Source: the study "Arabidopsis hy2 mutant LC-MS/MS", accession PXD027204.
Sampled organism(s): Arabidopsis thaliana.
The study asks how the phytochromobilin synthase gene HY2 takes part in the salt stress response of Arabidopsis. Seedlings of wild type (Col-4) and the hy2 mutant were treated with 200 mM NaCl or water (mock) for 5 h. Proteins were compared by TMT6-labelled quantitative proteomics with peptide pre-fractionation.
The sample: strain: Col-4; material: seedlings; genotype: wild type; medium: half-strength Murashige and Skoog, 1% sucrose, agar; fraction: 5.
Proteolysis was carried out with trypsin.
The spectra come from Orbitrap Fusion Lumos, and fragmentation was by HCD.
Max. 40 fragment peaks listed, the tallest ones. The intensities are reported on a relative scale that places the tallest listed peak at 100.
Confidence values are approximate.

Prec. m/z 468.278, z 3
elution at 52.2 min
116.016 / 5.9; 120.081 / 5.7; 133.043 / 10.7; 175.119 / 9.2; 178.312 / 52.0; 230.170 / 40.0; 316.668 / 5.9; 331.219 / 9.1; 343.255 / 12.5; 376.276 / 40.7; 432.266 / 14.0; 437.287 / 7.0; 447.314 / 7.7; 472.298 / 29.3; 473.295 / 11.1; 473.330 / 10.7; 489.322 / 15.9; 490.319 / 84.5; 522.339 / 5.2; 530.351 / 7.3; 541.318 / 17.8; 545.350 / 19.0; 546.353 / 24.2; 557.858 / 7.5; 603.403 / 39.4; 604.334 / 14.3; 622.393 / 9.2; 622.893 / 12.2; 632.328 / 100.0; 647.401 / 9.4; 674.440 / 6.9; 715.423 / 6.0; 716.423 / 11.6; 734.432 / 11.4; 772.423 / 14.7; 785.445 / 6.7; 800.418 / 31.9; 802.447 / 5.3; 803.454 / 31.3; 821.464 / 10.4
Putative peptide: [TMT6plex]-LEC[Carbamidomethyl]PAINK[TMT6plex] (0.99)
PTMs: a TMT 6/10/11-plex tag on the N-terminus, carbamidomethylation on C3 and a TMT 6/10/11-plex tag on K8; Formula: C56[13C]8H109N13[15N]2O17S; Bond coverage: 7 of 7; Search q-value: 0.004; Observed mass: 1401.812 Da; Order not fixed by the main ion series: none
Peaks accounted for: 133.04 is immonium C(cam), 230.17 is whole tag, 343.26 is b1, 376.28 is y1, 472.30 is b2, 473.30 is y2-NH3, 490.32 is y2, 603.40 is y3, 604.33 is a3, 632.33 is b3, 674.44 is y4, 772.42 is a5, 800.42 is b5